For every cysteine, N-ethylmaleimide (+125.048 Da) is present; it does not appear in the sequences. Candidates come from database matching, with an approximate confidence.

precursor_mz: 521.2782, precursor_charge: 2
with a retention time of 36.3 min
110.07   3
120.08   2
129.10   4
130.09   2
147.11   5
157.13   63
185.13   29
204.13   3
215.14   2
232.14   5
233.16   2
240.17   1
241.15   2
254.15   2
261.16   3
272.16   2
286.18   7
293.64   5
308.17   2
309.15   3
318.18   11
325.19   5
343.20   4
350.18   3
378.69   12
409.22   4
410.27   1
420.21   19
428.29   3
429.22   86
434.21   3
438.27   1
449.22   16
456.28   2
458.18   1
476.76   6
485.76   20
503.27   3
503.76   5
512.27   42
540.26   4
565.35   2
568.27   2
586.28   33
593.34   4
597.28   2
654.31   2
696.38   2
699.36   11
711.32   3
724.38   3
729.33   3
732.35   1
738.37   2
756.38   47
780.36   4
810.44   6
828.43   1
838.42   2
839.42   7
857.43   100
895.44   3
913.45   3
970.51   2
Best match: ALTGLHMGGGK [99%]
Modified residues: none | Formula: C44H76N14O13S | Calculated mass: 1040.5437 Da | Bonds covered: 10 of 10 | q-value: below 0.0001 | Observed mass: 1040.542 Da | Order not fixed by the main ion series: none
Fragment assignments: [(110.07, "immonium H"), (129.10, "y1-H2O"), (130.09, "y1-NH3"), (147.11, "y1"), (157.13, "a2"), (185.13, "b2"), (204.13, "y2"), (215.14, "LT internal"), (254.15, "LTG-H2O internal"), (261.16, "y3"), (272.16, "LTG internal"), (286.18, "b3"), (293.64, "y6^2"), (308.17, "GLH internal"), (318.18, "y4"), (325.19, "b4-H2O"), (343.20, "b4"), (350.18, "y7^2"), (378.69, "y8^2"), (409.22, "TGLH internal"), (420.21, "y9-H2O^2"), (428.29, "a5"), (429.22, "y9^2"), (438.27, "b5-H2O"), (449.22, "y5"), (456.28, "b5"), (476.76, "y10-H2O^2"), (485.76, "y10^2"), (512.27, "parent-H2O^2"), (565.35, "a6"), (586.28, "y6"), (593.34, "b6"), (699.36, "y7"), (724.38, "b7"), (756.38, "y8"), (838.42, "b9"), (839.42, "y9-H2O"), (857.43, "y9"), (895.44, "b10"), (970.51, "y10")]

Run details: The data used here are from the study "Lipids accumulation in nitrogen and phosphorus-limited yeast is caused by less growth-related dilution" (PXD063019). Organisms in this study: Yarrowia lipolytica and Rhodotorula toruloides. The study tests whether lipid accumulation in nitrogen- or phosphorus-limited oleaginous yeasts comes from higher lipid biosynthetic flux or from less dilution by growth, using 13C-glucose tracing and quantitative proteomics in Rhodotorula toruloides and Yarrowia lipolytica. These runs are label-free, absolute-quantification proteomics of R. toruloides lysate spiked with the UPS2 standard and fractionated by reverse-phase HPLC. Conditions of this sample: strain: IFO0880; material: cells; method: label-free data-dependent acquisition, Orbitrap Fusion Lumos. The digestion used trypsin. Fragmentation type: HCD.